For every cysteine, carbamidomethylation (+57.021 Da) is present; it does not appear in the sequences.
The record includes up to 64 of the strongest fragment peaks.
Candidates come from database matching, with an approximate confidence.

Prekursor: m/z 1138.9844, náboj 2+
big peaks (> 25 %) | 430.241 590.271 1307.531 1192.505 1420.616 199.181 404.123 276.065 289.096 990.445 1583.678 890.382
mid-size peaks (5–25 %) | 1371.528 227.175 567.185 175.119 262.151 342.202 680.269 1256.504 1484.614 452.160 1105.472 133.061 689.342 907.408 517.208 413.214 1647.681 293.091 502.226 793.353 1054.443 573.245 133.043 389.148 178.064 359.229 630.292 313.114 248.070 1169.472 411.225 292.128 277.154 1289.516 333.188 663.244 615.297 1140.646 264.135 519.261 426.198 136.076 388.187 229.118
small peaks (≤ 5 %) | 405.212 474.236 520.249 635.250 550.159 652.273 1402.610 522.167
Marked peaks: y1 = 175.119, y2 = 262.151, y3 = 333.188, y4 = 430.241, y5 = 590.271, y6 = 689.342, y7 = 907.408, y8 = 1054.443, y9 = 1169.472, y10 = 1256.504, y11 = 1371.528, y12 = 1484.614, y13 = 1647.681, b2 = 227.175, b3 = 342.202, b5 = 630.292, b6 = 793.353, y4-NH3 = 413.214, y5-NH3 = 573.245, y7-NH3 = 890.382, y8-CH4SO = 990.445, y9-CH4SO = 1105.472, y10-CH4SO = 1192.505, y11-CH4SO = 1307.531, y12-CH4SO = 1420.616, y13-CH4SO = 1583.678, a2 = 199.181, ID internal = 229.118, DC-CO internal = 248.070, QY-CO internal = 264.135, DC internal = 276.065, YL internal = 277.154, CQ internal = 289.096, QY internal = 292.128, IDC internal = 389.148, DCQ internal = 404.123, QYL internal = 405.212, CQY internal = 452.160, IDCQ internal = 517.208, DCQY internal = 567.185, C(cam) immonium = 133.043, Y immonium = 136.076
Likeliest peptide: IIDCQYLDSDM(ox)W(diox)VCPASR
Chance of being right: 90%
Formula: C95H145N25O34S3; Calculated mass: 2275.9548 Da; Error: -0.2 ppm; Bond coverage: 15 of 17; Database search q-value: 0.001; Residues the ladder does not order: C4-Q5

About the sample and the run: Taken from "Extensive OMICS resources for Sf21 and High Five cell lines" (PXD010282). The study covers Spodoptera frugiperda and Trichoplusia ni. Conditions of this sample: strain: Sf21; material: cells; extract: tryptic peptides, high pH reversed-phase prefractionated; method: MaxQuant Andromeda peak list, HCD FTMS. Digested with trypsin. Where isotope peaks gave a fragment's charge, it was converted to its singly charged m/z.